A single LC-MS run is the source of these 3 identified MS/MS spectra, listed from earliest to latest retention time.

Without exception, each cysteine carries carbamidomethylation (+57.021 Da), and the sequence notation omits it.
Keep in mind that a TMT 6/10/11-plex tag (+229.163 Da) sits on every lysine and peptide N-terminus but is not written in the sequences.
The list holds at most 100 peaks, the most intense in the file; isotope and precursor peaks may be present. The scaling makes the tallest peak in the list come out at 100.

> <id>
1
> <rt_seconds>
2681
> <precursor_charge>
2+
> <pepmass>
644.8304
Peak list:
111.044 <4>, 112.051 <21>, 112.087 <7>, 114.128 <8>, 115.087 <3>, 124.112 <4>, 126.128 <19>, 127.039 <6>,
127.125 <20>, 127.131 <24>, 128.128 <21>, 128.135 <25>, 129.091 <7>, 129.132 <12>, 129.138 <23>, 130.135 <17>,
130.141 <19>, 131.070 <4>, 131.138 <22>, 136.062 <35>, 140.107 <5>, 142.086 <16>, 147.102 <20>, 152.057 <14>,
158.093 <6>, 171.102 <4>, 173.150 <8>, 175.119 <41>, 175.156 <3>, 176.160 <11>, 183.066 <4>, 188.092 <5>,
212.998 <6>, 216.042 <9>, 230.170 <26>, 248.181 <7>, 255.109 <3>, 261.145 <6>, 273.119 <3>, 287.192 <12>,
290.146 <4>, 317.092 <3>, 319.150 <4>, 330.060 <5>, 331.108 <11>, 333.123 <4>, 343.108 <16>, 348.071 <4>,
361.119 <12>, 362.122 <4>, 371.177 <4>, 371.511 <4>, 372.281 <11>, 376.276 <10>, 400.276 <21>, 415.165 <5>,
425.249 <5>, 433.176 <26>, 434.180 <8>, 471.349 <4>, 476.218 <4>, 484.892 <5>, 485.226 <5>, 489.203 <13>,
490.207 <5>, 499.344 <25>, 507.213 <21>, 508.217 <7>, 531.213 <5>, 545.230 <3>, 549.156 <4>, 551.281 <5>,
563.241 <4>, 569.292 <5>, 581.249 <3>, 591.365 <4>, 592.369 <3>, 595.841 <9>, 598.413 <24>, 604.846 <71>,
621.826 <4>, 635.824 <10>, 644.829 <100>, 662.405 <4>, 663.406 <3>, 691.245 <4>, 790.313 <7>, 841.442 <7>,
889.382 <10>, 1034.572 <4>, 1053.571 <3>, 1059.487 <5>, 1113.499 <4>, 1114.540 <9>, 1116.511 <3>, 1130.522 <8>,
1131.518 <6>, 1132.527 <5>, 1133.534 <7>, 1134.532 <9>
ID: GIVVY[Phospho]TGDR (confidence 99%)
Mods: phosphorylation on Y5
Chemical formula: C51[13C]4H91N13[15N]O19P
Precursor mass error: +2.7 ppm
Matched intensity: 49%
Taxon: Homo sapiens
Fragment ions: 112.087 imm. R-NH3, 126.128 reporter ion, 127.125 reporter ion, 127.131 reporter ion, 128.128 reporter ion, 128.135 reporter ion, 129.132 reporter ion, 129.138 reporter ion, 130.135 reporter ion, 130.141 reporter ion, 131.138 reporter ion, 158.093 y1-NH3, 175.119 y1, 216.042 imm. Y(ph), 230.170 tag ion, 273.119 y2-NH3, 287.192 b1, 290.146 y2, 372.281 a2, 400.276 b2, 471.349 a3, 499.344 b3, 595.841 prec-H3PO4²⁺, 598.413 b4, 635.824 prec-H2O²⁺, 644.829 prec²⁺, 691.245 y5, 790.313 y6, 841.442 b5, 889.382 y7, 1114.540 b8

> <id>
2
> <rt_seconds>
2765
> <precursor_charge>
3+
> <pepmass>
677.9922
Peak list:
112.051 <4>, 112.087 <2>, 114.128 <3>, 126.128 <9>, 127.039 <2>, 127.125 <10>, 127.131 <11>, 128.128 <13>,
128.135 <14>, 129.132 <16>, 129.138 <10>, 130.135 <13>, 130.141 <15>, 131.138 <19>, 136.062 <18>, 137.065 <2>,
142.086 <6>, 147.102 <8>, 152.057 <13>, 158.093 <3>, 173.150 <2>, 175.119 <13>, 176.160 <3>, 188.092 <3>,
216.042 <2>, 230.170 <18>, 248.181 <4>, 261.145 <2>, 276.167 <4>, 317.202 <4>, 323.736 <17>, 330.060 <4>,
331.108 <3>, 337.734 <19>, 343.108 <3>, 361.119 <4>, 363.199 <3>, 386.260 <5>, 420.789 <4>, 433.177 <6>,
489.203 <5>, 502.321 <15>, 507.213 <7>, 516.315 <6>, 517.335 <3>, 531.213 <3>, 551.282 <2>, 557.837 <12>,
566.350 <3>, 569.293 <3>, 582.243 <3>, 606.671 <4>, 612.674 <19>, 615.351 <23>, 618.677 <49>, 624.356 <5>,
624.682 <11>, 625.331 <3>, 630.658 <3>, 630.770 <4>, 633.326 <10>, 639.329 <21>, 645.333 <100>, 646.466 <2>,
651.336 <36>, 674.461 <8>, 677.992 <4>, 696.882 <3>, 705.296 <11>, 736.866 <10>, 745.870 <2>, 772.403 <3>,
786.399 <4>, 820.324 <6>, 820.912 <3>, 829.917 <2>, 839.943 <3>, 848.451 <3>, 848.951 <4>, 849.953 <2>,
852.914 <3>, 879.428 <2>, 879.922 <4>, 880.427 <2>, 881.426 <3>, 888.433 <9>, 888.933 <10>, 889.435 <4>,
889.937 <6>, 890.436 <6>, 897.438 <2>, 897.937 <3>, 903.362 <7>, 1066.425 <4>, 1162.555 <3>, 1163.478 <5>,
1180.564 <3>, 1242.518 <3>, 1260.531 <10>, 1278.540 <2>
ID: SKPPYT[Phospho]DY[Phospho]VSTR (confidence 99%)
Mods: phosphorylation on T6 and phosphorylation on Y8
Chemical formula: C79[13C]8H138N18[15N]2O31P2
Precursor mass error: +1.3 ppm
Matched intensity: 51%
Taxon: Homo sapiens
Fragment ions: 112.087 imm. R-NH3, 126.128 reporter ion, 127.125 reporter ion, 127.131 reporter ion, 128.128 reporter ion, 128.135 reporter ion, 129.132 reporter ion, 129.138 reporter ion, 130.135 reporter ion, 130.141 reporter ion, 131.138 reporter ion, 158.093 y1-NH3, 175.119 y1, 216.042 imm. Y(ph), 230.170 tag ion, 276.167 y2, 317.202 b1, 337.734 b2²⁺, 363.199 y3, 386.260 b3²⁺, 516.315 b5²⁺, 557.837 b6-H3PO4²⁺, 582.243 y9-H3PO4²⁺, 615.351 b7-H3PO4²⁺, 630.770 y10-H3PO4²⁺, 645.333 prec-H3PO4³⁺, 646.466 a2, 674.461 b2, 677.992 prec³⁺, 705.296 y5, 736.866 b8-H3PO4²⁺, 786.399 b9-H3PO4²⁺, 820.324 y6, 829.917 b10-H3PO4²⁺, 903.362 y7-H3PO4, 1066.425 y8-H3PO4, 1163.478 y9-H3PO4, 1260.531 y10-H3PO4

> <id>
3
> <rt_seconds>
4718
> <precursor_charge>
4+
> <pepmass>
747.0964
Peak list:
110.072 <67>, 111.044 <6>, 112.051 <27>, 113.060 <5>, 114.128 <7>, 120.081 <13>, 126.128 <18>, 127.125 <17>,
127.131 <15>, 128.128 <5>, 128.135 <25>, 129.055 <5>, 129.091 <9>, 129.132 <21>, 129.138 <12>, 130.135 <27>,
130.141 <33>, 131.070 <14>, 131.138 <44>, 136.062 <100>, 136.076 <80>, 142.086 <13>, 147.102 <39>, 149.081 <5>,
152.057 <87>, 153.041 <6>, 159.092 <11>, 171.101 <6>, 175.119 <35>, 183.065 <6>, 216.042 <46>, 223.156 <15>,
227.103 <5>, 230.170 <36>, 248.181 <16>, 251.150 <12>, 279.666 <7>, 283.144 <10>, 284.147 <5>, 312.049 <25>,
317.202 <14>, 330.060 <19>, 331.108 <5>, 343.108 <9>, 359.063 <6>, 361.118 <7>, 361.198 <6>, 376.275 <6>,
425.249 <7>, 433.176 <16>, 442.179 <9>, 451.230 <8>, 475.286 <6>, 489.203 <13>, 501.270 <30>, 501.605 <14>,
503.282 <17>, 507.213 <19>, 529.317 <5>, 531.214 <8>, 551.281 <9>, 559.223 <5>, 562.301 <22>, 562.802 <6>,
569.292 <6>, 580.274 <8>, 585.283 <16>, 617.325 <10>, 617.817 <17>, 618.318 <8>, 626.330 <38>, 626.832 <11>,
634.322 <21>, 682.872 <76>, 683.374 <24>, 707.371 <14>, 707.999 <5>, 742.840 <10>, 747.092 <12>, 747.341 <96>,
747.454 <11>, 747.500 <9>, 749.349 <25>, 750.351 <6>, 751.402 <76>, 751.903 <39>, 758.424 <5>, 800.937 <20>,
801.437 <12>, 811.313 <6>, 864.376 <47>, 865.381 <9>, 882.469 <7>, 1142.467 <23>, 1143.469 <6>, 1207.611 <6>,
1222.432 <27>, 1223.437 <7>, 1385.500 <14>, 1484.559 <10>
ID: SWMDDY[Phospho]DYVHLQGKEEFER (confidence 95%)
Mods: phosphorylation on Y6
Chemical formula: C125[13C]8H192N29[15N]2O43PS
Precursor mass error: +3.6 ppm
Matched intensity: 62%
Taxon: Homo sapiens
Fragment ions: 110.072 imm. H, 120.081 imm. F, 126.128 reporter ion, 127.125 reporter ion, 127.131 reporter ion, 128.128 reporter ion, 128.135 reporter ion, 129.132 reporter ion, 129.138 reporter ion, 130.135 reporter ion, 130.141 reporter ion, 131.138 reporter ion, 136.076 imm. Y, 159.092 imm. W, 175.119 y1, 216.042 imm. Y(ph), 223.156 internal HL-CO, 230.170 tag ion, 251.150 internal HL, 317.202 b1, 359.063 internal DY[Phospho], 451.230 y3, 475.286 a2, 501.270 y10³⁺, 501.605 y10³⁺ 13C, 503.282 b2, 562.301 y7²⁺, 562.802 y7²⁺ 13C, 580.274 y4, 617.325 y8-H2O²⁺, 617.817 y8-NH3²⁺, 618.318 y8-NH3²⁺ 13C, 626.330 y8²⁺, 626.832 y8²⁺ 13C, 634.322 b3, 682.872 y9²⁺, 683.374 y9²⁺ 13C, 707.999 y14³⁺, 742.840 prec-NH3⁴⁺, 747.092 prec⁴⁺, 749.349 b4, 750.351 b4 13C, 751.402 y10²⁺, 751.903 y10²⁺ 13C, 800.937 y11²⁺, 801.437 y11²⁺ 13C, 811.313 b10²⁺, 864.376 b5, 865.381 b5 13C, 882.469 y12²⁺, 1222.432 b7, 1223.437 b7 13C, 1385.500 b8, 1484.559 b9

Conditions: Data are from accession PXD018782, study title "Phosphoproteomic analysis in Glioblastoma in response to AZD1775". Sample species: Homo sapiens. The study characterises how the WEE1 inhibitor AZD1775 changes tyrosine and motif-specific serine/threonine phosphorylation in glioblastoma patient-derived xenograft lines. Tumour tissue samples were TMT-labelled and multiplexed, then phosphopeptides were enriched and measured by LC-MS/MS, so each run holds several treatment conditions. Urea lysis, DTT/iodoacetamide, trypsin digestion, C18 desalting, TMT6/TMT10 (or TMT5) labelling; phosphotyrosine immunoprecipitation plus Fe-NTA spin column enrichment (supernatant kept); nanoLC on Agilent 1200 with Q Exactive/HF data-dependent acquisition. Experimental condition: strain: patient-derived xenograft line GBM22; material: glioblastoma xenograft tumour tissue; health: glioblastoma; method: TMT10plex labelling. Enzymatic digestion was performed using trypsin. Spectra were acquired by HCD fragmentation.